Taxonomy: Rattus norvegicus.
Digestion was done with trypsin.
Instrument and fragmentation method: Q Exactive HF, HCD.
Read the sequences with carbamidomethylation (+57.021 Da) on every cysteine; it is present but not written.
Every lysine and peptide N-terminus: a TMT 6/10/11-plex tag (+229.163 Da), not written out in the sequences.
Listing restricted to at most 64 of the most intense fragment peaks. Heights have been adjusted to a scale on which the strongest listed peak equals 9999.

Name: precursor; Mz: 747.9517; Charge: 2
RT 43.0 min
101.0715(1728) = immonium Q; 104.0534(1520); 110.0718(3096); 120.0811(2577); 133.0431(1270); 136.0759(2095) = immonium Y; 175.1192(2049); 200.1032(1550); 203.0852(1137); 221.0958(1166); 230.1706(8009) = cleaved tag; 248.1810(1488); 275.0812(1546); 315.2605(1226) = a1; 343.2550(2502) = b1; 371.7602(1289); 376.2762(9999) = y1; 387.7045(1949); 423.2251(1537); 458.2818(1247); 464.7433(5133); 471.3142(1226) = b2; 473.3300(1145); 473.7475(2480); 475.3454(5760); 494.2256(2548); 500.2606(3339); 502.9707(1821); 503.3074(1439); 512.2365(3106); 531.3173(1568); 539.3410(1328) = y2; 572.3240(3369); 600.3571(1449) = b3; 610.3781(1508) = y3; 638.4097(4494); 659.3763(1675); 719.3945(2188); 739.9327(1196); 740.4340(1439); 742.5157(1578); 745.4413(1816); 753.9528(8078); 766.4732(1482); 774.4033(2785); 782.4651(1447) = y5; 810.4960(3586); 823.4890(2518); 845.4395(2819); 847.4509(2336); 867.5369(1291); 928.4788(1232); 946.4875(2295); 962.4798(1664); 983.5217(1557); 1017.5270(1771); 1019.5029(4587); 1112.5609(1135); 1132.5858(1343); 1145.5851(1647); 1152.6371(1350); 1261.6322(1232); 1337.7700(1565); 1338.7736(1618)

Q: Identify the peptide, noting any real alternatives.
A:
1. LQELTAAYK, probability 99%

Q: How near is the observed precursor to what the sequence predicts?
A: Taking 747.9502 as the calculated m/z, the error equals +2.0 ppm.

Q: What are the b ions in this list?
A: b1, b2 and b3.

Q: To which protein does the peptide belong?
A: mRNA (2'-O-methyladenosine-N(6)-)-methyltransferase (Pcif1, A6JXC6), residues 659 to 667.

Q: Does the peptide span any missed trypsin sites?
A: There are none.